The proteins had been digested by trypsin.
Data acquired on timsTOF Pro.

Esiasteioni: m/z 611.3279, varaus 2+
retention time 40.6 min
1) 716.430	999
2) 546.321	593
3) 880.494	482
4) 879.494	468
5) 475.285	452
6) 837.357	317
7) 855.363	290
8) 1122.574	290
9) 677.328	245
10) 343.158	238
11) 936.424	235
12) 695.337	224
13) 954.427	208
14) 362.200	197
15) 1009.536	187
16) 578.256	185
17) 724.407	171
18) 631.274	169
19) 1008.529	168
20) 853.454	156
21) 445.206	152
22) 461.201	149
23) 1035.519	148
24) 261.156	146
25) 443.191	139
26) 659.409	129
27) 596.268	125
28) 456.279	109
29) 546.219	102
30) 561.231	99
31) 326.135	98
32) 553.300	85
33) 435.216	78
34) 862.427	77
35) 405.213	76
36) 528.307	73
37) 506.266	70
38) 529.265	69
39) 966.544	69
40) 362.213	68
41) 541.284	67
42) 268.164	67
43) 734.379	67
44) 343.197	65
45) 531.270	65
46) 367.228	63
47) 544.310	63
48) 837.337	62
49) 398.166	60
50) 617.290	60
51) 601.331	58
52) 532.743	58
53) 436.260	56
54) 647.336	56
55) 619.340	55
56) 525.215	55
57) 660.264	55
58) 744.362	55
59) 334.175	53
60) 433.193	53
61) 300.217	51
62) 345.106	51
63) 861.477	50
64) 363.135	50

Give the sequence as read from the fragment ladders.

Precursor record: m/z 611.3279 | charge 2+ | neutral mass 1220.641 Da.

y ions, from the C-terminus, starting at water plus a proton (19.018):
y2 261.156: +242.138 = perhaps E + L/I, or K + N (order unknown)
y3 362.200: +101.044 = T
y4 475.285: +113.085 = L/I
y5 546.321: +71.036 = A
y6 659.409: +113.088 = L/I
y7 716.430: +57.021 = G
y8 879.494: +163.064 = Y
y9 1008.529: +129.035 = E
y10 1122.574: +114.045 = N
MH+ exceeds the last y ion by 99.07, corresponding to V

Combined: VNEYGLALT<gap 242.138>. These steps give only the mass of each gap. L = Leu or Ile.

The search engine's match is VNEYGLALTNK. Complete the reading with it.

242.138 = NK (calculated 242.138)
Total: 1220.640 Da calculated, 1220.641 Da from the precursor.

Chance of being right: 0.99
Explained peaks: {"261.156": "y2", "362.200": "y3", "475.285": "y4", "546.321": "y5", "659.409": "y6", "716.430": "y7", "879.494": "y8", "1008.529": "y9", "1122.574": "y10", "343.158": "b3", "528.307": "y5-H2O", "861.477": "y8-H2O", "326.135": "b3-NH3", "546.219": "b5-NH3", "334.175": "int(YGL)", "405.213": "int(YGLA)", "880.494": "y8 isotope", "1009.536": "y9 isotope"}